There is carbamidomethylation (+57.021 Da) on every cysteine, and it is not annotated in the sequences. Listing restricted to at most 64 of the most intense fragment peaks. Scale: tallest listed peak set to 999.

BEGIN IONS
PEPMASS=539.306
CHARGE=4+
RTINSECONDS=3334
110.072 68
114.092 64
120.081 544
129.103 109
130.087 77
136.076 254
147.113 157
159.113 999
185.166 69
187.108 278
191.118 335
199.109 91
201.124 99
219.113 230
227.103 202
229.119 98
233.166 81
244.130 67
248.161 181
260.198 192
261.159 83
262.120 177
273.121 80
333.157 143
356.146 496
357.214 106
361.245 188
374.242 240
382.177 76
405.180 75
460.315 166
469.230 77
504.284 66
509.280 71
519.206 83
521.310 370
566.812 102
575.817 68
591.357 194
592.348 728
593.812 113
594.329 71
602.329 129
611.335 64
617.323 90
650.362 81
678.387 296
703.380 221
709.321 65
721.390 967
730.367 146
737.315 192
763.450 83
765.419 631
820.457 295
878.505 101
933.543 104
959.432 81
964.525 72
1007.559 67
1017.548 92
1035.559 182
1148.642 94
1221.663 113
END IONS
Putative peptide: SVGNTLVLHQTALVEAFNLK (99%)
Modifications: none | Calculated monoisotopic mass: 2153.1845 Da | Bond coverage: 11 of 19 | Observed mass: 2153.195 Da | Order taken from the database: S1-V2, N4-T11
Peaks accounted for: 147.113 y_1, 260.198 y_2, 374.242 y_3, 521.310 y_4, 261.159 y_4^2, 592.348 y_5, 721.390 y_6, 820.457 y_7, 933.543 y_8, 187.108 b_2, 244.130 b_3, 575.817 b_11^2, 1221.663 b_12, 611.335 b_12^2, 129.103 y_1-18, 130.087 y_1-17, 357.214 y_3-17, 504.284 y_4-17, 703.380 y_6-18, 566.812 b_11-18^2, 602.329 b_12-18^2, 159.113 a_2, 191.118 internal AF-28, 201.124 internal VE-28, 219.113 internal AF, 229.119 internal VE, 262.120 internal FN, 273.121 internal GNT, 333.157 internal AFN, 110.072 immonium H, 120.081 immonium F

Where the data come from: The sample material stems from Homo sapiens. The peptides result from digestion with trypsin. The experiment used HCD for fragmentation.